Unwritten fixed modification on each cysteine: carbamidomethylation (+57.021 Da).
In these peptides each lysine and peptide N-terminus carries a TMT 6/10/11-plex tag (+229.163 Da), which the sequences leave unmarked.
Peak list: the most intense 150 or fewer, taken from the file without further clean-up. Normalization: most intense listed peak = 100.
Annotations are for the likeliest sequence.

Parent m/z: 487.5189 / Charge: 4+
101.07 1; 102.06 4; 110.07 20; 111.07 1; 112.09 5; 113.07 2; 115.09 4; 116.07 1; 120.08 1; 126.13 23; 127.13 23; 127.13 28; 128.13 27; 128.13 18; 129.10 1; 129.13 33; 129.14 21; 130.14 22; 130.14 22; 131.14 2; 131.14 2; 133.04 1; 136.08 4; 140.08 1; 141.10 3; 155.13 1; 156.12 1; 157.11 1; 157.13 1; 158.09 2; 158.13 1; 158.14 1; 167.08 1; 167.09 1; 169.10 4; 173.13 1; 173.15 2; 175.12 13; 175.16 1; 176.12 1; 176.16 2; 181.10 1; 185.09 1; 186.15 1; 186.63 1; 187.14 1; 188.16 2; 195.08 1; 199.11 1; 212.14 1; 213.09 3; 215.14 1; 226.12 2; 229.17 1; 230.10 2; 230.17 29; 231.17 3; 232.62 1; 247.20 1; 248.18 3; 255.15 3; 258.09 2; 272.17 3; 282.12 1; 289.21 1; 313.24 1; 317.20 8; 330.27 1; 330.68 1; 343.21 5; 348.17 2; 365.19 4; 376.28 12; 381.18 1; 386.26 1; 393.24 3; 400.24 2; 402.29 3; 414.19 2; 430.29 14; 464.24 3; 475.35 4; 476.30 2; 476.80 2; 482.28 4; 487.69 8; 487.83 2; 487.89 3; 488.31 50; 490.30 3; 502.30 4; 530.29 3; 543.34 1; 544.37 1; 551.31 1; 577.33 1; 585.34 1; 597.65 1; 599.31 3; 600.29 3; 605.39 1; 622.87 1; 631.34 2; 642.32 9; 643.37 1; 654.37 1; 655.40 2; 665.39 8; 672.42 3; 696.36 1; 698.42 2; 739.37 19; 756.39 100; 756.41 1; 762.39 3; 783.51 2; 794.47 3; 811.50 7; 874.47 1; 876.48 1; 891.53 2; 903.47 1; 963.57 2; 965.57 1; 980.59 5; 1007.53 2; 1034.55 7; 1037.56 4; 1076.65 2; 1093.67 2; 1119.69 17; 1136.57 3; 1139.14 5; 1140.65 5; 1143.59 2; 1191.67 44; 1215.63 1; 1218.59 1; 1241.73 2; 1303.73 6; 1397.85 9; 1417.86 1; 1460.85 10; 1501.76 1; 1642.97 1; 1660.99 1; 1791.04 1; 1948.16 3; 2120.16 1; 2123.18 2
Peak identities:
175.12: y1
272.17: y2
343.21: y3
756.39: y6
1136.57: y10
317.20: b1
430.29: b2
655.40: b4
811.50: b5
490.30: b7 2+
1076.65: b8
1191.67: b9
157.11: y1-H2O
158.09: y1-NH3
255.15: y2-NH3
482.28: y4-NH3
642.32: y5-NH3
739.37: y6-NH3
794.47: b5-NH3
891.53: b6-NH3
289.21: a1
402.29: a2
783.51: a5
141.10: int(PA-CO)
169.10: int(PA)
185.09: int(PD-CO)
213.09: int(PD)
226.12: int(PQ)
230.10: int(PC-CO)
258.09: int(PC)
381.18: int(PAPD)
414.19: int(PCR)
101.07: immonium Q
112.09: immonium R-NH3
133.04: immonium C(cam)
230.17: intact tag
126.13: reporter ion
127.13: reporter ion
127.13: reporter ion
128.13: reporter ion
128.13: reporter ion
129.13: reporter ion
129.14: reporter ion
130.14: reporter ion
130.14: reporter ion
131.14: reporter ion
131.14: reporter ion
176.12: y1 13C
231.17: intact tag 13C
Leading candidate: SLPQRPAPDPCRAPR [confident]
Modified residues: only the fixed ones
Elemental formula: C80[13C]4H140N27[15N]O23S
Intensity explained: 64%
Protein: Fanconi anemia core complex-associated protein 20 (FAAP20, Q6NZ36)
Measured neutral mass: 1946.046 Da

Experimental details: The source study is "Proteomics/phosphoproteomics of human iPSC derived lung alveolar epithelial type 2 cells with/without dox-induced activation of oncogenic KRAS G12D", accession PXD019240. This one is from Homo sapiens. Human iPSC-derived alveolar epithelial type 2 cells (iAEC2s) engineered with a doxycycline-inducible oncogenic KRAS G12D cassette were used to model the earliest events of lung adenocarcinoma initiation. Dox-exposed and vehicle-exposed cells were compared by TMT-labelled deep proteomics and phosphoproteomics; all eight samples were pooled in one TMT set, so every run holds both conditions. Conditions of this sample: strain: iPSC line with NKX2-1 GFP and SFTPC tdTomato reporters; material: iPSC-derived alveolar epithelial type 2 cells; genotype: doxycycline-inducible KRAS G12D in AAVS1; extract: whole proteome; tmt mix: doxycycline vs vehicle. enzyme=trypsin. The instrument was Q Exactive HF-X. Processing: isotope clusters collapsed and converted to charge 1; other peaks left as measured.